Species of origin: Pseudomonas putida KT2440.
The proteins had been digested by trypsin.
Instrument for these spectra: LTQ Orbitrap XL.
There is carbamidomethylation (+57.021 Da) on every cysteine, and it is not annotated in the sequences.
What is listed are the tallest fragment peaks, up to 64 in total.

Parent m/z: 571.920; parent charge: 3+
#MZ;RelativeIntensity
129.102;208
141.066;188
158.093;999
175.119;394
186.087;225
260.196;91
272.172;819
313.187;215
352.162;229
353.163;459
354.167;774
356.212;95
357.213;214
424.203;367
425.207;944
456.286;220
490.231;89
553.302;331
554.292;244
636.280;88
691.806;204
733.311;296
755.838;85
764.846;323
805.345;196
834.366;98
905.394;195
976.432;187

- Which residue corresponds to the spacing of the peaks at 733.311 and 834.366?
  The residue matching the gap of 101.055 is threonine (T), residue mass 101.048.

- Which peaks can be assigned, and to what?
  a2 = 158.093 | y1 = 175.119 | b2 = 186.087 | y4 = 490.231 | y13(2+) = 636.280 | y14-NH3(2+) = 691.806 | y7 = 733.311 | y15-H2O(2+) = 755.838 | y15(2+) = 764.846 | y8 = 834.366 | y9 = 905.394 | y10 = 976.432

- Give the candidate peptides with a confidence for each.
  NAEQASHAATGADDEAR
Estimated confidence: 99%
Runners-up: none

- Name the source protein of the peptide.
  Methyl-accepting chemotaxis protein McpS (mcpS, Q88E10), residues 416 to 432.